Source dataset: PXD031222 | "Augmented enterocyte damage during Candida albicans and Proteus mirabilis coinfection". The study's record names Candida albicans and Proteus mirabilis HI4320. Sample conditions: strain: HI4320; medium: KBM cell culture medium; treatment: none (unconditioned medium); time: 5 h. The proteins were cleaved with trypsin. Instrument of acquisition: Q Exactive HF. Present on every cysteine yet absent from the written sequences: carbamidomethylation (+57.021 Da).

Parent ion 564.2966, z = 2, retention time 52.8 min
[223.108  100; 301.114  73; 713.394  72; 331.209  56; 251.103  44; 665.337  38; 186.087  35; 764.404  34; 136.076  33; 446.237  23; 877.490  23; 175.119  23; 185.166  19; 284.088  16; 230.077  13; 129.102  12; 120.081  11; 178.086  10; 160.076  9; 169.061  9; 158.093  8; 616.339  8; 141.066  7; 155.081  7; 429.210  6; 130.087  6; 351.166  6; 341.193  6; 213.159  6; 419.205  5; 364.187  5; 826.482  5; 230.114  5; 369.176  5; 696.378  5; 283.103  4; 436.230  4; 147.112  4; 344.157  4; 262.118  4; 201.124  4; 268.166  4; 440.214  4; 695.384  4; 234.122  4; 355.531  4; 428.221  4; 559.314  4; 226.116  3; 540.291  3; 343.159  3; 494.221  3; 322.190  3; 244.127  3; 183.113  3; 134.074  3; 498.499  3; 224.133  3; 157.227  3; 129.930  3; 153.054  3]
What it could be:
- SYLVTQNFR	99%
Mods: none; Elemental formula: C51H78N14O15; Theoretical neutral mass: 1126.5771 Da; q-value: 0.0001; Precursor neutral mass: 1126.579 Da
Labelled peaks:
  223.108 a2
  251.103 b2
  665.337 y5
  764.404 y6
  136.076 imm(Y)
  877.490 y7
  175.119 y1
  120.081 imm(F)
  158.093 y1-NH3
  419.205 y3-NH3
  364.187 b3
  436.230 y3
  344.157 int(TQN)
  322.190 y2